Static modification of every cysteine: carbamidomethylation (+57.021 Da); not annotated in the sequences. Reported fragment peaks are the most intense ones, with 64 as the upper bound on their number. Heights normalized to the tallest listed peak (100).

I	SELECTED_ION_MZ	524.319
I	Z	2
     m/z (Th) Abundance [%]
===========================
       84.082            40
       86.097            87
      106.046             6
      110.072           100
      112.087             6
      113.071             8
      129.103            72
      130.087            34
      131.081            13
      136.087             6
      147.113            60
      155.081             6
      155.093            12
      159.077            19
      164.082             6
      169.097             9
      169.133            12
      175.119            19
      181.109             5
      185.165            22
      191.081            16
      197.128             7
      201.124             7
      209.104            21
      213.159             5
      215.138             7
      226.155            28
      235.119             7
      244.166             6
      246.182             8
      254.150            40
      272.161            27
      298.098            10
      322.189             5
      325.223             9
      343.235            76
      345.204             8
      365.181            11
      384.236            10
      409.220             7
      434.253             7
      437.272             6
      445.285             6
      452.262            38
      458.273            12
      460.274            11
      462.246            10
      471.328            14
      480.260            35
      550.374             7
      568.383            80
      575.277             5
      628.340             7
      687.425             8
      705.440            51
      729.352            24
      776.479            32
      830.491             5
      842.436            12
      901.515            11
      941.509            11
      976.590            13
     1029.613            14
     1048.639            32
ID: ASLAHPKPVK
ID confidence: confident
Other contenders: nothing close
Mods: none; Molecular formula: C48H82N14O12; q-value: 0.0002; Protein match: Phthiodiolone/phenolphthiodiolone dimycocerosates ketoreductase (SRIMR7_23060, A0ABY3Z4L7); Position in protein: 163-172; Species: Streptomyces rimosus; Order taken from the database: none
Labelled peaks:
  84.082 immonium K-NH3
  86.097 immonium L/I
  110.072 immonium H
  129.103 y1-H2O
  130.087 y1-NH3
  131.081 a2
  147.113 y1
  159.077 b2
  169.133 internal PV-CO
  181.109 internal AH-CO
  197.128 internal PV
  201.124 internal SL
  209.104 internal AH
  226.155 internal PK
  235.119 internal HP
  244.166 a3
  246.182 y2
  254.150 b3-H2O
  272.161 b3
  322.189 internal LAH
  325.223 y3-H2O
  343.235 y3
  409.220 internal SLAH
  434.253 internal AHPK
  445.285 y8++
  452.262 a5
  462.246 b5-H2O
  471.328 y4
  480.260 b5
  568.383 y5
  705.440 y6
  776.479 y7
  976.590 y9

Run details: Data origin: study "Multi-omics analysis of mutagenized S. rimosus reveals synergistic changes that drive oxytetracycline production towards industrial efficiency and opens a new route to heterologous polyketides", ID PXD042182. Sample species: Streptomyces rimosus subsp. rimosus. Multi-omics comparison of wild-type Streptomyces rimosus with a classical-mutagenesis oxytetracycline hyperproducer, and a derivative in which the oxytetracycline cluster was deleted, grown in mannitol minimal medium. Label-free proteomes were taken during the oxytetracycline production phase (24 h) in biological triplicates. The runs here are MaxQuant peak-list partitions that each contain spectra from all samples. Conditions of this sample: material: cells. Proteolytic enzyme: trypsin. The instrument in this experiment was Q Exactive HF. Fragment peaks have been charge-reduced to 1+ wherever their charge could be determined.